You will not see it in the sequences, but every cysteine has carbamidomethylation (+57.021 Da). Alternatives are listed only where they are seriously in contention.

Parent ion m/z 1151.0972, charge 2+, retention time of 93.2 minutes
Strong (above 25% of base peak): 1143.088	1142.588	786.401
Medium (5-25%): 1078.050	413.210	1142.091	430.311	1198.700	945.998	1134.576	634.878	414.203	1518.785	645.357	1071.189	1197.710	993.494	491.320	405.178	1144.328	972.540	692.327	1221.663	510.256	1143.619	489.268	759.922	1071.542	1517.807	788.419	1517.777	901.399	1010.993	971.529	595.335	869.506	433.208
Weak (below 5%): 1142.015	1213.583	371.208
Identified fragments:
430.31 y4
971.53 y8
1197.71 y10 +LL
634.88 y11 2+ +A
1078.05 b19 2+
901.40 b8-NH3
1142.09 precursor-H2O 2+
1142.59 precursor-NH3 2+
405.18 int. FEQ
972.54 y8 iso1
1143.09 precursor-NH3 2+ iso1
Potential peptides:
1) QGFEQSQIDALLHQFEIGIK: 0.80

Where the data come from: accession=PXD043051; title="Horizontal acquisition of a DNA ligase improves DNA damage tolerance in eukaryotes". Sample organism: Adineta vaga. The sample: material: whole animal soluble protein extract. The digest was prepared with trypsin. Acquired on timsTOF Pro.